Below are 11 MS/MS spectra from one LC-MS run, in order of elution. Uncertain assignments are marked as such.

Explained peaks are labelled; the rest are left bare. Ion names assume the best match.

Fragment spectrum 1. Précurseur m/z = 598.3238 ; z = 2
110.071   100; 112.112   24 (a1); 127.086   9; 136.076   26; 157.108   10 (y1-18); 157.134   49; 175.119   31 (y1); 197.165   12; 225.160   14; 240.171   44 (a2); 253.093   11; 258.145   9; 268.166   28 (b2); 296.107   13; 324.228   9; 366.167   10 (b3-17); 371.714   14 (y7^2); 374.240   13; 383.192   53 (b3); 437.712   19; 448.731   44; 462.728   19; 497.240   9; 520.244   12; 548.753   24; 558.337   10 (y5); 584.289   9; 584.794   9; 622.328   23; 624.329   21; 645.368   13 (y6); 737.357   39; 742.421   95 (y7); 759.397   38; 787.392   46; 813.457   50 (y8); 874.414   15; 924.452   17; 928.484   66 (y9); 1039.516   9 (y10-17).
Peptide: [Delta:H(2)C(2)]-LQDAPSGQVVR
Confidence: 0.85
Not ruled out: something unlisted [0.15]
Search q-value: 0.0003 | Order taken from the database: L1-Q2, G7-V10

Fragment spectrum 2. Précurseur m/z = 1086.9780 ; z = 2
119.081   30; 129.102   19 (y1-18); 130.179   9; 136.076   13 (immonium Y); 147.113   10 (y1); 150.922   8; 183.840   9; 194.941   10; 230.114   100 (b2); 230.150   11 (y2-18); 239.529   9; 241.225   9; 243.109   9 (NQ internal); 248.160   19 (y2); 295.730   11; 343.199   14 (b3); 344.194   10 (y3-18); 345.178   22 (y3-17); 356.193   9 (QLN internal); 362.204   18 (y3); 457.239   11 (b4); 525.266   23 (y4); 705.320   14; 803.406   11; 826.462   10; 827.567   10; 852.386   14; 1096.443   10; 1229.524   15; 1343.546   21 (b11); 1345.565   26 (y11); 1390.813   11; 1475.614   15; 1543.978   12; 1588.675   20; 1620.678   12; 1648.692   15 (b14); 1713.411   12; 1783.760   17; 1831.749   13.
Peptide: TQLNQNEYSQDFSAYNTK with a sodium ion in place of a proton (+21.982 Da) (unlocalised)
Confidence: 0.90

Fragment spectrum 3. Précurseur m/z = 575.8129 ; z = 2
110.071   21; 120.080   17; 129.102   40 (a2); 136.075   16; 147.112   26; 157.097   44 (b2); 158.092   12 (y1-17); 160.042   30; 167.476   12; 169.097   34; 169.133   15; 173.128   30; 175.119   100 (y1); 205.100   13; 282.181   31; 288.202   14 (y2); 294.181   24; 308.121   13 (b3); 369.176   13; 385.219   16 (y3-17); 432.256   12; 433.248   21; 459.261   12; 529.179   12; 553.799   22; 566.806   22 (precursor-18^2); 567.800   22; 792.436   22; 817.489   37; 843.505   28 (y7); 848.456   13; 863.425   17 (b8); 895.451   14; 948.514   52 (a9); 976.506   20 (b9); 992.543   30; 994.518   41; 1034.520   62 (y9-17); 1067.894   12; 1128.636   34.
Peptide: VGETLNLNLR, carrying a sodium ion in place of a proton (+21.982 Da) at an undetermined site
Confidence: 0.35
Not ruled out: something unlisted [0.65]

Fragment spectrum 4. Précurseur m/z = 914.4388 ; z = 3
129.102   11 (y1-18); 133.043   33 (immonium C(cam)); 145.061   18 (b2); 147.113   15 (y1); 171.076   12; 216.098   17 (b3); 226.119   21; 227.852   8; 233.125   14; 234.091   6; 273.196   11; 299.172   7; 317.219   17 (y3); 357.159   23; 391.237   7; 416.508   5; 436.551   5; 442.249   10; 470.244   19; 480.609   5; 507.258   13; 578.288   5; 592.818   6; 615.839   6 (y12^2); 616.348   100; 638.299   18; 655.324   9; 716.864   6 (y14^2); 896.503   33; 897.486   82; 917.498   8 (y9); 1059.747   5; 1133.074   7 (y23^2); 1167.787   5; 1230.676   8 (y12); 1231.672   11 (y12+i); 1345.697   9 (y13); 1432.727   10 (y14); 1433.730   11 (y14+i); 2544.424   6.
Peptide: SGAC[Carbamidomethyl]TGGGQFSVSLSN[Deamidated]GKQDSEGIVAVK
Confidence: 0.90
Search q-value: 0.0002 | Order taken from the database: S1-G2, C4-T5, G6-L14, G17-Q19, D20-V25, A26-V27

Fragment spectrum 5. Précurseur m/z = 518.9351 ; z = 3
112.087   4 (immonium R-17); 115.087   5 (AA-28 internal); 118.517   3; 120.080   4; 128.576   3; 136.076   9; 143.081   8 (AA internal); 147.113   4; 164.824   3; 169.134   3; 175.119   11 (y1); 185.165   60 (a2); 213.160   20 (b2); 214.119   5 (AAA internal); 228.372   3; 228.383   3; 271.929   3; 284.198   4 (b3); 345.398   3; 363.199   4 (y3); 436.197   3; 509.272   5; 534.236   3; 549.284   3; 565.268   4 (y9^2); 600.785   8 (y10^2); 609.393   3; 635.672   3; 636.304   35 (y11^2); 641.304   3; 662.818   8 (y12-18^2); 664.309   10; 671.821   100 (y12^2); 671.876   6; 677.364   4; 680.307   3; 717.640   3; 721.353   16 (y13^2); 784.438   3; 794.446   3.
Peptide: LVAAASTWLQETSR + a sodium ion in place of a proton (+21.982 Da) (site open)
Confidence: 0.90

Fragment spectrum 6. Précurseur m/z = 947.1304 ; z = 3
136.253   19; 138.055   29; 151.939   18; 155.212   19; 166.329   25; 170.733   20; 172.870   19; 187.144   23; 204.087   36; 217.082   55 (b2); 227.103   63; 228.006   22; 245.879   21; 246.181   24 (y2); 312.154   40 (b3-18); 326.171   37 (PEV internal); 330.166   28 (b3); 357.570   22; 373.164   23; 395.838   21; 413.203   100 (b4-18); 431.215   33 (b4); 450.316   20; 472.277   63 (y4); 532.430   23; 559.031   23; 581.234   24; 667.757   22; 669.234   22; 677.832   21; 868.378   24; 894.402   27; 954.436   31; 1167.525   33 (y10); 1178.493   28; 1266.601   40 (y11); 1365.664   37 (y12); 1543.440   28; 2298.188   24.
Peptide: DTLTISGTPEVTC[Carbamidomethyl]VVVDVGH[Carbamidomethyl]DDPEVK
Confidence: 0.15
Not ruled out: DTLTISGTPEVTC[Carbamidomethyl]VVVDVGHDD[Carbamidomethyl]PEVK [0.10]; DTLTISGTPEVTC[Carbamidomethyl]VVVDVGHD[Carbamidomethyl]DPEVK [0.05]; DTLTISGTPEVTC[Carbamidomethyl]VVVD[Carbamidomethyl]VGHDDPEVK [0.05]; something unlisted [0.65]
Positional isomers that this scan does not fully resolve.

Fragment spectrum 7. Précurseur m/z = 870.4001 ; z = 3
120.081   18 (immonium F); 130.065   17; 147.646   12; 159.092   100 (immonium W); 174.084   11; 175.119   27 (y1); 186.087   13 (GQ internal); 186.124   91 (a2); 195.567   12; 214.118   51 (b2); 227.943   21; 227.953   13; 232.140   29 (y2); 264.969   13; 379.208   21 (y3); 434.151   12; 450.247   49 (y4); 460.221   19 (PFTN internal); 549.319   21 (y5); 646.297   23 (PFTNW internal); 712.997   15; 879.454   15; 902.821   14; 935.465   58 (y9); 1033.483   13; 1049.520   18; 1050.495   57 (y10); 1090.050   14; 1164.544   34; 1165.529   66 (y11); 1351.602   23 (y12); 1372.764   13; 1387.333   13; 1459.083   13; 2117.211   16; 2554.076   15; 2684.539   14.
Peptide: NVVDGQPFTNWWDN[Deamidated]GSNQVAFGR
Confidence: 0.90
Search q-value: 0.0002 | Order taken from the database: N1-V2, V3-W11, G15-Q18

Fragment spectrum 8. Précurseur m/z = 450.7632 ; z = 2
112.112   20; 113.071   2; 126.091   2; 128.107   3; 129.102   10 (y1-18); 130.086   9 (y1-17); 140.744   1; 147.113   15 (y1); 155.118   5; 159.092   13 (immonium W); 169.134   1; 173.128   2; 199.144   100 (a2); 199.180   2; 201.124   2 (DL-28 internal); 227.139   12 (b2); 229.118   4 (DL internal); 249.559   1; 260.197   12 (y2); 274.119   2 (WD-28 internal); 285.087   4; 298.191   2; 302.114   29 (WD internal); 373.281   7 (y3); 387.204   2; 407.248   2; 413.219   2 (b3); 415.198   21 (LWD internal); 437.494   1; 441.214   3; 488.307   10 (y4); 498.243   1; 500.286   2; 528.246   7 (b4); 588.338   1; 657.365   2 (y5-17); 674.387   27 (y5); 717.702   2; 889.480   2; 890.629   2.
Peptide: [Delta:H(2)C(2)]-SLWDLLK
Confidence: 0.80
Not ruled out: something unlisted [0.20]

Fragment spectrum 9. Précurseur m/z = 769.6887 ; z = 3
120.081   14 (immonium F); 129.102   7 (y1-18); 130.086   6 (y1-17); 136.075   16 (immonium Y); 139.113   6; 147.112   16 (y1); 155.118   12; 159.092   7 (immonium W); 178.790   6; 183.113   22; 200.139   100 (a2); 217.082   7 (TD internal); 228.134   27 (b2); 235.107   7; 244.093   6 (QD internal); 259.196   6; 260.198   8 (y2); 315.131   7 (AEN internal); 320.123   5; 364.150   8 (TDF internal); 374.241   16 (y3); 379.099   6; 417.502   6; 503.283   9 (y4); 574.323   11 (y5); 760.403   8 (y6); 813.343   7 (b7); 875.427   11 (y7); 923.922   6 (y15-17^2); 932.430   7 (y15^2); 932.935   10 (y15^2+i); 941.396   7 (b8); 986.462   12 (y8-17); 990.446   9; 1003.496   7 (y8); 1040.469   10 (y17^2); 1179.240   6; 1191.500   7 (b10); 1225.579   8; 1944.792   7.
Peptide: NLTDFAEQYSIQDWAENLK, carrying a sodium ion in place of a proton (+21.982 Da) at an undetermined site
Confidence: 0.90

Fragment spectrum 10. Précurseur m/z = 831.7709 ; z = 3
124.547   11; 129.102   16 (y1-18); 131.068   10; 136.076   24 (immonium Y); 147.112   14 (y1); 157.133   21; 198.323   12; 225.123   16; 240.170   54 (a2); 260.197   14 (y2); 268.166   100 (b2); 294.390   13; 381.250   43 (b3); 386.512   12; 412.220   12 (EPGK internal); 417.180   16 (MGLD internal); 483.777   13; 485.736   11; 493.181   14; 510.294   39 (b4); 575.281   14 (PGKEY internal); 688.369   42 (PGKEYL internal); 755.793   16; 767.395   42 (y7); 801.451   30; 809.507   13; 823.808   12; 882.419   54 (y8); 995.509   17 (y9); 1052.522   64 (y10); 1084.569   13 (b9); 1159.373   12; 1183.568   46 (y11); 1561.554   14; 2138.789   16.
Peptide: [Delta:H(2)C(2)]-LQLEPGKEYLIMGLDGATYDLK
Confidence: 0.90
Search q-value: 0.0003 | Order taken from the database: L1-Q2, P5-Y9, G16-D20

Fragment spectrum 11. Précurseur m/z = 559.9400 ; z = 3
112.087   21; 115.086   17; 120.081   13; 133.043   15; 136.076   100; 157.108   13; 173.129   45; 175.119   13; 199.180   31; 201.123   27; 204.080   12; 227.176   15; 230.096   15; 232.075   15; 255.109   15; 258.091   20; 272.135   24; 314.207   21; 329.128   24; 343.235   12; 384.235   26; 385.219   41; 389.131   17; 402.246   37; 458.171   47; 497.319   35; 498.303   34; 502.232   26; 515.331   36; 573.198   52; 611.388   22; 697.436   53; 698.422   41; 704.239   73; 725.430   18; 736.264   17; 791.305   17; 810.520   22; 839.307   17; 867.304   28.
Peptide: not identified

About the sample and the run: Digestion: trypsin. These spectra were measured on Q Exactive.